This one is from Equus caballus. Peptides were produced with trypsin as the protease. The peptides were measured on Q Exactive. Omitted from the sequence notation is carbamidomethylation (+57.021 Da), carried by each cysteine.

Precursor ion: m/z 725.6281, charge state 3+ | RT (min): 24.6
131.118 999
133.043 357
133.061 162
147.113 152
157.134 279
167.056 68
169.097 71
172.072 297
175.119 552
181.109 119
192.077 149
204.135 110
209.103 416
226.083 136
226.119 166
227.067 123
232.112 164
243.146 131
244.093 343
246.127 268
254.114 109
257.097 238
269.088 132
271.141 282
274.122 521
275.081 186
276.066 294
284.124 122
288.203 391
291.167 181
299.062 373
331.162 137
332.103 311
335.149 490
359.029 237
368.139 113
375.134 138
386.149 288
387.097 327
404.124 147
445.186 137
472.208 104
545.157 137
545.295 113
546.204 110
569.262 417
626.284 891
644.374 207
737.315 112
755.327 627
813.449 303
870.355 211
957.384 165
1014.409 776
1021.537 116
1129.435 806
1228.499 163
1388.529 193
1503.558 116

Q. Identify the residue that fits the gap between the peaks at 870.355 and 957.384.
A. A gap of 87.029 fits serine (S), residue mass 87.032.

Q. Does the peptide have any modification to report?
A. None to report.

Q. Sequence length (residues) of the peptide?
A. A total of 19 residues.

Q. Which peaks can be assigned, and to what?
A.
* 175.119 = y1 +R
* 335.149 = y2 +C
* 472.208 = y3 +H
* 569.262 = y4 +P
* 626.284 = y5 +G
* 755.327 = y6 +E
* 870.355 = y7 +D
* 957.384 = y8 +S
* 1014.409 = y9 +G
* 1129.435 = y10 +D
* 1228.499 = y11 +V
* 1388.529 = y12 +C
* 1503.558 = y13 +D
* 274.122 = b2 +LC
* 445.186 = b4 +NG
* 737.315 = y6-H2O
* 246.127 = a2
* 172.072 = internal-NG
* 244.093 = internal-QD
* 271.141 = internal-NGV
* 275.081 = internal-CN
* 276.066 = internal-DC
* 284.124 = internal-EGP
* 332.103 = internal-CNG
* 375.134 = internal-DCV
* 404.124 = internal-QDC
* 133.043 = imm C(cam)

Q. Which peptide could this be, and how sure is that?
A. LCNGVQDCVDGSDEGPHCR (99%)

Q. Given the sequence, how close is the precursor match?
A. Calculation gives m/z 725.6265, hence an error of +2.3 ppm.

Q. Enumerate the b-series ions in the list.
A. b2 and b4.